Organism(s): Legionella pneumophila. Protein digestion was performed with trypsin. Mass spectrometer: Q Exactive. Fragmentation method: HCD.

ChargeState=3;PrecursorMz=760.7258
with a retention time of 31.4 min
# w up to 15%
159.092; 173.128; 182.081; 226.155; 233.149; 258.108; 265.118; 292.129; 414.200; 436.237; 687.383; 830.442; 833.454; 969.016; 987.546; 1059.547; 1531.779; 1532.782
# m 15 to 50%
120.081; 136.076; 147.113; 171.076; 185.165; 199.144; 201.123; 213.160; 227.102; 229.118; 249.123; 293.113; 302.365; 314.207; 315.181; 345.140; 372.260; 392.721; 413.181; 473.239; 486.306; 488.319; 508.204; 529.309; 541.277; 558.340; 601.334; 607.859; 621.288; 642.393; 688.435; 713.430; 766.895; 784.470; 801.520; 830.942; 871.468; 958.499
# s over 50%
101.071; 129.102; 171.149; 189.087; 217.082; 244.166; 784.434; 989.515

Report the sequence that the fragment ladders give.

The precursor at m/z 760.7258 with charge 3+ has a neutral mass of 2279.156 Da.

y series, reading in from the C-terminus, initial value water plus a proton (19.018):
y1 147.113: +128.095 = K
y2 244.166: +97.053 = P
y3 372.260: +128.094 = K
y4 558.340: +186.080 = W
y5 687.383: +129.043 = E
y6 784.434: +97.051 = P
y7 871.468: +87.034 = S
y8 958.499: +87.031 = S
y9 1059.547: +101.048 = T
y 1531.779: +472.232 = an unread stretch
Last y ion to MH+: 748.38 = an unread stretch

With a proton (1.007) as the starting point, the b ladder from the N-terminus reads:
b2 217.082: +216.075 = a gap, perhaps D + T, or E + S
b3 345.140: +128.058 = Q
b4 508.204: +163.064 = Y
b5 621.288: +113.084 = L/I

The complement of y 1531.779 lies 128.10 from b 621.288: K

Reading, N- to C-terminus: <216.075>QYLK<472.232>TSSPEWKPK (unresolved stretches are given as masses). Leu and Ile weigh the same, so both are written L.

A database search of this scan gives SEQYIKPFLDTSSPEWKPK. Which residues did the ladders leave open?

216.075 = SE (calculated 216.075)
472.232 = PFLD (calculated 472.232)
Total: 2279.147 Da calculated, 2279.156 Da from the precursor.

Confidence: 99%
Labelled peaks: 147.113 = y1, 244.166 = y2, 372.260 = y3, 558.340 = y4, 687.383 = y5, 784.434 = y6, 392.721 = y6(2+), 871.468 = y7, 436.237 = y7(2+), 958.499 = y8, 1059.547 = y9, 1531.779 = y13, 830.442 = y14(2+), 217.082 = b2, 345.140 = b3, 508.204 = b4, 621.288 = b5, 129.102 = y1-18, 226.155 = y2-18, 189.087 = a2, 413.181 = int PEW, 473.239 = int PFLD, 486.306 = int IKPF, 541.277 = int PEWK, 101.071 = Q immonium, 120.081 = F immonium, 136.076 = Y immonium, 159.092 = W immonium, 830.942 = y14(2+)+i, 1532.782 = y13+i